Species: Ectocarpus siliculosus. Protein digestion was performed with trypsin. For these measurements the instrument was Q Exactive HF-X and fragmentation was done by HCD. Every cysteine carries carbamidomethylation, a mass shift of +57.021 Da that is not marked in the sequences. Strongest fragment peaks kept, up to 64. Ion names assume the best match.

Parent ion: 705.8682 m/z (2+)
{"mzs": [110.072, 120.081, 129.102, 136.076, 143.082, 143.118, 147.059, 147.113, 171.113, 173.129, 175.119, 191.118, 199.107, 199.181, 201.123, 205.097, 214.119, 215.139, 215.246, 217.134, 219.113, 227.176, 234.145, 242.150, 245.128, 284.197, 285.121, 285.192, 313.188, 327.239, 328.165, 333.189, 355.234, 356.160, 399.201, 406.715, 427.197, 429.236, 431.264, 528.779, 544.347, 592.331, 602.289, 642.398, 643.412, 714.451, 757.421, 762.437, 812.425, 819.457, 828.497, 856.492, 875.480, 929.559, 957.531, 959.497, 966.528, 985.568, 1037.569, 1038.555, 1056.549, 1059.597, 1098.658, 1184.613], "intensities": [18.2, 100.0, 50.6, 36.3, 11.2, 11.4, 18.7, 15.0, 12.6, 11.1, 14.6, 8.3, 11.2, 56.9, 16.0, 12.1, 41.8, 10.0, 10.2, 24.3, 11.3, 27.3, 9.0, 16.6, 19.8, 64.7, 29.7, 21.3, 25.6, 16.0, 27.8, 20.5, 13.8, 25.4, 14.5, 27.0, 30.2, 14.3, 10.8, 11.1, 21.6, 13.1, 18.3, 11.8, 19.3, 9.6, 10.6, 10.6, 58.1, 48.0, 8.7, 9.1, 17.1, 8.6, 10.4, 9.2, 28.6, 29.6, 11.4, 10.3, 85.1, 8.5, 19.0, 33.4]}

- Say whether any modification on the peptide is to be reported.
  No reportable modification.

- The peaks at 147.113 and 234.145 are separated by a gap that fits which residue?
  It works out to 87.032, which fits serine (S) (residue mass 87.032).

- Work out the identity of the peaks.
  y1 +K (147.113), y2 +S (234.145), y6 (592.331), y8 +GL (762.437), y9 +G (819.457), y10 +F (966.528), y11 +A (1037.569), y1-H2O (129.102), b3-H2O (356.160), b4-H2O (427.197), a2 (199.107), Imm-F (120.081)

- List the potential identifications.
  EPFAFGGLSGTLSK (almost certain, 99%)
Further peaks fit a co-eluting peptide: RALAAGYTALAVTVDTPVLGR, 3+, precursor 705.74. Ions: y1 (175.119), y6 (642.398), y7 (757.421), y8 (856.492), b9 (875.480), y9 (957.531), b11 (1059.597)